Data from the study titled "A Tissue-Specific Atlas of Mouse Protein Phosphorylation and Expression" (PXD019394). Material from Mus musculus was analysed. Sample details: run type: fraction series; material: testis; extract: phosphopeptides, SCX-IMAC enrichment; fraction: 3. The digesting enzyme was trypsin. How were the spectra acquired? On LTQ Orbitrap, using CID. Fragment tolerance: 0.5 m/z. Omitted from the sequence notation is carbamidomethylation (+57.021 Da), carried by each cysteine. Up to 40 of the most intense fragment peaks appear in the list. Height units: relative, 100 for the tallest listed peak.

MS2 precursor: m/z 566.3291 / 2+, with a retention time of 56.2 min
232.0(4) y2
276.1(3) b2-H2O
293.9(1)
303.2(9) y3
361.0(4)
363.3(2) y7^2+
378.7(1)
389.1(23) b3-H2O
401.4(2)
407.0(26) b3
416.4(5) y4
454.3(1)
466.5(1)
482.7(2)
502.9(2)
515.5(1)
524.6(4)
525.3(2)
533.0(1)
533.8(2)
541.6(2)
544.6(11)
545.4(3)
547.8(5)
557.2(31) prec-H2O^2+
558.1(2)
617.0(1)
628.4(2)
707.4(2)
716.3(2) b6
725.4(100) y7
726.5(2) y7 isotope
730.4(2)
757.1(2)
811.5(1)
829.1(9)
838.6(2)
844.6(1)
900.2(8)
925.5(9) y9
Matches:
1. [Carbamyl]-YSIPIVLAGR	probable
Mods: carbamylation on the N-terminus | Calculated monoisotopic mass: 1130.6448 Da | Explained intensity: 74% | Backbone bonds with an ion: 5 of 9 | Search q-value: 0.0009 | From protein: ATP-dependent RNA helicase DDX4 (Ddx4, Q61496) | Organism: Mus musculus | Precursor neutral mass: 1130.644 Da | Order not shown by the fragments: S2-I3, P4-V6, G9-R10